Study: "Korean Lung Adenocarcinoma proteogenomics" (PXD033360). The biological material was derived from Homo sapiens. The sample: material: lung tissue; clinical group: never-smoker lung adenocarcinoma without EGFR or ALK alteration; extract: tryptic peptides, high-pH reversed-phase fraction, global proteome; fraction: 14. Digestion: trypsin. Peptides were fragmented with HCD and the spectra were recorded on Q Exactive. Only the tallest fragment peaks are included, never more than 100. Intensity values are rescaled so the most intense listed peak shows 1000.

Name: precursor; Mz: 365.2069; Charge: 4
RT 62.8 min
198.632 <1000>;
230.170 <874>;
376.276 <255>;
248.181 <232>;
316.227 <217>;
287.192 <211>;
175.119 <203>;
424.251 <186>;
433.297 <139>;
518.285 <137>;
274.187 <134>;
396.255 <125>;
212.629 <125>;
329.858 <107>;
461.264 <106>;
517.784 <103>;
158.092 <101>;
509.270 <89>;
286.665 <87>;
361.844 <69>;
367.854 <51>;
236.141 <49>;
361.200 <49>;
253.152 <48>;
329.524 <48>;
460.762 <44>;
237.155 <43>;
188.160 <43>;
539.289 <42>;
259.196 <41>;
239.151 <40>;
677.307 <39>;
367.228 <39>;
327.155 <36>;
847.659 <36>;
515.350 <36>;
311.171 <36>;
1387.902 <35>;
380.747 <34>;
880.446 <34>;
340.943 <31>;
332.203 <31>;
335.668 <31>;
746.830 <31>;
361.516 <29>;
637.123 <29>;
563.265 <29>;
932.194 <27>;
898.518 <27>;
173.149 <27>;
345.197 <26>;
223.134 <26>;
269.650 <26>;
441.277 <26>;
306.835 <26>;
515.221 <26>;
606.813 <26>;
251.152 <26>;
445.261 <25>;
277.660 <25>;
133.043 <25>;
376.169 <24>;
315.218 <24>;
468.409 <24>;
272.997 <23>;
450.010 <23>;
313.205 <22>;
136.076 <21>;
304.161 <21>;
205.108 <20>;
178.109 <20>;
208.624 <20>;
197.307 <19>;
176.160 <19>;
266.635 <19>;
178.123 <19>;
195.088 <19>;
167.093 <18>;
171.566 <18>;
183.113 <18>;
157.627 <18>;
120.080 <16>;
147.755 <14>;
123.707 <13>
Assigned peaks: 376.28 = y(1) +K[TMT6plex], 316.23 = y(3)++ +VR, 380.75 = y(4)++ +E, 460.76 = y(5)++ +C[Carbamidomethyl], 517.78 = y(6)++ +N, 287.19 = b(1) +[TMT6plex]-G, 424.25 = b(2) +H, 212.63 = b(2)++, 269.65 = b(3)++ +N, 361.52 = b(7)+++, 515.35 = y(2)-NH3, 509.27 = y(6)-NH3++, 259.20 = a(1), 396.26 = a(2), 133.04 = immonium C(cam), 230.17 = cleaved tag
Putative IDs: {"[TMT6plex]-GHNC[Carbamidomethyl]EVRK[TMT6plex]": "confident, 99%"}
Elemental formula: C55[13C]8H106N18[15N]2O17S
Calculated mass: 1456.7975 Da
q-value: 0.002
Residues whose order the peaks leave open: V6-R7